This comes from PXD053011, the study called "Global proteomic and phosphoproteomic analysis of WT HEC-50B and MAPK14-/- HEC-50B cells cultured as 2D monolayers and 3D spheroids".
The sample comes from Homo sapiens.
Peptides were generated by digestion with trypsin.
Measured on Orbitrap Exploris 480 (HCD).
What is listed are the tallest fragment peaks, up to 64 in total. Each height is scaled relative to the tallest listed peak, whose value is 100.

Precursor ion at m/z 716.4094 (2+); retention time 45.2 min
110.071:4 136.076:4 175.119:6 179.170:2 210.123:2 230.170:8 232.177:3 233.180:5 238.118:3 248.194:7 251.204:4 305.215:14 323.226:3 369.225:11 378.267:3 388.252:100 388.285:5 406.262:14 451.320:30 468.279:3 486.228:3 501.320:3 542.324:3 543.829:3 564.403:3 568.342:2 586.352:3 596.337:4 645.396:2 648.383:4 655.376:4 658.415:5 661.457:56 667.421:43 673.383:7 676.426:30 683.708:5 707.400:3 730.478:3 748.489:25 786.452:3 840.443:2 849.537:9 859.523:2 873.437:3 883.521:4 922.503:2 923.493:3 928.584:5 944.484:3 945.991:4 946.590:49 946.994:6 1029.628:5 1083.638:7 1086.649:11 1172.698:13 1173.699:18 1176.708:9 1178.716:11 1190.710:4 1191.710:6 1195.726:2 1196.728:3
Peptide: (tmtpro)-T(ph)PTSPIK(tmtpro)
Confidence: 0.80
Other contenders: (tmtpro)-T(ph)PTSPLK(tmtpro) (0.15)
Marked peaks (top candidate):
110.071 4 unknown
136.076 4 unknown
175.119 6 unknown
179.170 2 unknown
210.123 2 unknown
230.170 8 unknown
232.177 3 unknown
233.180 5 unknown
238.118 3 unknown
248.194 7 unknown
251.204 4 unknown
305.215 14 intact tag
323.226 3 unknown
369.225 11 unknown
378.267 3 unknown
388.252 100 unknown
388.285 5 unknown
406.262 14 unknown
451.320 30 y_1
468.279 3 unknown
486.228 3 b_1
501.320 3 unknown
542.324 3 unknown
543.829 3 unknown
564.403 3 y_2
568.342 2 unknown
586.352 3 b_3-H3PO4
596.337 4 unknown
645.396 2 unknown
648.383 4 unknown
655.376 4 unknown
658.415 5 unknown
661.457 56 y_3
667.421 43 precursor-H3PO4 2+
673.383 7 b_4-H3PO4
676.426 30 unknown
683.708 5 unknown
707.400 3 precursor-H2O 2+
730.478 3 y_4-H2O
748.489 25 y_4
786.452 3 unknown
840.443 2 unknown
849.537 9 y_5
859.523 2 unknown
873.437 3 unknown
883.521 4 b_6-H3PO4
922.503 2 unknown
923.493 3 unknown
928.584 5 y_6-H2O
944.484 3 unknown
945.991 4 unknown
946.590 49 y_6
946.994 6 unknown
1029.628 5 unknown
1083.638 7 unknown
1086.649 11 unknown
1172.698 13 unknown
1173.699 18 unknown
1176.708 9 unknown
1178.716 11 unknown
1190.710 4 unknown
1191.710 6 unknown
1195.726 2 unknown
1196.728 3 unknown